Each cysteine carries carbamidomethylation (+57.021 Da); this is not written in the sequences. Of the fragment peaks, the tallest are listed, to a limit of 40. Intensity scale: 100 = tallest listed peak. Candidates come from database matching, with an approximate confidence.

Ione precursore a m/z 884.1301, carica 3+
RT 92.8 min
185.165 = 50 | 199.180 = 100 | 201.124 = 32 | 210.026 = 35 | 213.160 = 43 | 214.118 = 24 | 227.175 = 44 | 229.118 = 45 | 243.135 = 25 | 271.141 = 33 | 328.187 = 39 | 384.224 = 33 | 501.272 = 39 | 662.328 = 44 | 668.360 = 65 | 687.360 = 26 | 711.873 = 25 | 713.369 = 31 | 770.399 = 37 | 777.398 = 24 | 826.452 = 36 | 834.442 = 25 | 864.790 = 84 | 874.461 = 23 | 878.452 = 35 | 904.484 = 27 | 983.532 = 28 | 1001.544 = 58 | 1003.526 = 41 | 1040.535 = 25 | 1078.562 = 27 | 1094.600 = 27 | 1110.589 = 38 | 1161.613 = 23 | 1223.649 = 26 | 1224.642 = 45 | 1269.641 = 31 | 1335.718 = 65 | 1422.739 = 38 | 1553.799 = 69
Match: LDVLESVNLLMSPQGQVLSAHVSGR as its M+1 isotope - strong; alternatively LDVLESVN[+0.9840]LLMSPQGQVLSAHVSGR - very weak
Deamidation and a 13C precursor both add about 1 Da.
Modifications: none; Elemental formula: C114H193N33O37S; Calculated monoisotopic mass: 2648.3956 Da; Cleavages seen: 10 of 24; Protein's organism: Homo sapiens; Measured neutral mass: 2649.368 Da (M+1 peak); Order not fixed by the main ion series: L1-D2, L4-E5, S6-L9, P13-Q14, G15-V17, S19-R25
Peak assignments, taking the likeliest candidate: 713.369 = y7 | 826.452 = y8 | 1110.589 = y11 | 1335.718 = y13 | 668.360 = y13 2+ | 1422.739 = y14 | 711.873 = y14 2+ | 1553.799 = y15 | 777.398 = y15 2+ | 1040.535 = y20 2+ | 1161.613 = y22 2+ | 229.118 = b2 | 328.187 = b3 | 983.532 = b9 | 201.124 = a2

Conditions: The sample was prepared from Homo sapiens. Experimental condition: material: lung tissue; clinical group: adjacent non-malignant lung tissue; method: nanoLC-MS/MS, Q Exactive Plus, data-dependent, label-free. MS2 fragmentation method: HCD.